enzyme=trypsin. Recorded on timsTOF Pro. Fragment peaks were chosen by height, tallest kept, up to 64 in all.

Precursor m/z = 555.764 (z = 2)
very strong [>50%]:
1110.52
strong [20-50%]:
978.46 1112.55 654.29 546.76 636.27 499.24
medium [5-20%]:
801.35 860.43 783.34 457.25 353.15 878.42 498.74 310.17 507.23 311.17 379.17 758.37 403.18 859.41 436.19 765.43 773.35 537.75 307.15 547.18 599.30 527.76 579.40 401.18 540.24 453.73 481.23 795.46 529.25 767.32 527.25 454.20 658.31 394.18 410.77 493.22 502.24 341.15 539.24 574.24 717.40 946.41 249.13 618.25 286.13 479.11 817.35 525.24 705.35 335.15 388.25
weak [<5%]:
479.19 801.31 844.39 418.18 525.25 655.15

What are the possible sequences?
GGHTTAEFYK
Match confidence: 0.99

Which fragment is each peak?
310.17	y2 +YK
457.25	y3 +F
758.37	y6 +TAE
859.41	y7 +T
498.74	y8^2 +H
527.25	y9^2 +G
353.15	b4
454.20	b5 +T
525.24	b6 +A
654.29	b7 +E
801.35	b8 +F
401.18	b8^2
978.46	y8-H2O
335.15	b4-H2O
436.19	b5-H2O
507.23	b6-H2O
636.27	b7-H2O
783.34	b8-H2O
946.41	b9-H2O
546.76	p-H2O^2
1110.52	p
403.18	internal TTAE

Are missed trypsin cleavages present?
It has none.

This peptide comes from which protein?
Transporter, hydrophobe/amphiphile efflux-1 (HAE1) family (Fjoh_4131, A5FCD3), residues 684 to 693.